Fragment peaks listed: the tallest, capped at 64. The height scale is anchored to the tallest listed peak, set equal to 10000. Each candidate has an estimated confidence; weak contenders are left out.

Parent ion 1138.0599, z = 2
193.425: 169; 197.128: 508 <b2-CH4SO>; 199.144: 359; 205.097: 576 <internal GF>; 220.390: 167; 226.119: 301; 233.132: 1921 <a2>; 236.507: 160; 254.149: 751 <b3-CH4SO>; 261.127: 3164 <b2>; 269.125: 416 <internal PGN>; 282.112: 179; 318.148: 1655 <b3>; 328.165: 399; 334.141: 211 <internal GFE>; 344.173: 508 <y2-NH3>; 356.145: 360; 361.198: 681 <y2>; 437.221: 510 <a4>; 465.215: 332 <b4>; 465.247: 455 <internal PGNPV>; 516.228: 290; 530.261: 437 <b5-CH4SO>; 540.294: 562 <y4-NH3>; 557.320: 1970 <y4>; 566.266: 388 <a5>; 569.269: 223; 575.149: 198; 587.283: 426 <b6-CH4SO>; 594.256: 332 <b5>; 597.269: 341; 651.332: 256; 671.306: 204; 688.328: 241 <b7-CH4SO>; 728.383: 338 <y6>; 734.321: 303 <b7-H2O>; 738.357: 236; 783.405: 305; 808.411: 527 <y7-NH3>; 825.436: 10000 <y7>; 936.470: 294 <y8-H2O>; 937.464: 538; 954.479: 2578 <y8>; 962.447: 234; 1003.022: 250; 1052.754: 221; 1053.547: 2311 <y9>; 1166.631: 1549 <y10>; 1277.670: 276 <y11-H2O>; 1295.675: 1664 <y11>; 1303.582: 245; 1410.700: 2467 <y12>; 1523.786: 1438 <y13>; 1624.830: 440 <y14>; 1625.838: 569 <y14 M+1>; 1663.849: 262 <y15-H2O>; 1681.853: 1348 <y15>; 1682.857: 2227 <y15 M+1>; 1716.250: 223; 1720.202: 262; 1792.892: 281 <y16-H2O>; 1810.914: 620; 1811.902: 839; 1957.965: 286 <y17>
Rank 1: M(ox)LGFEGTIDELVEPGNPVWR
Certainty: confident
Modified residues: oxidation on M1
Formula: C102H155N25O32S
Protein: Methionine--tRNA ligase (metG, P59077)
Precursor neutral mass: 2274.105 Da
Residues the ladder does not order: M1-L2, G15-N16, P17-V18, W19-R20

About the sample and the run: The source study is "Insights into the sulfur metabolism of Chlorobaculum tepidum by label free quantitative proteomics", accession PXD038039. The biological material was derived from Chlorobaculum tepidum TLS. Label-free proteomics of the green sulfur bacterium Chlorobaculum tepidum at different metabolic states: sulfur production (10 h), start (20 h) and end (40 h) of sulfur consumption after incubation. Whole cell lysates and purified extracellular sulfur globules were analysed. Sample conditions: material: whole cell lysate; time: 40 hours post incubation. The proteins had been digested by trypsin. Fragmentation was done with HCD.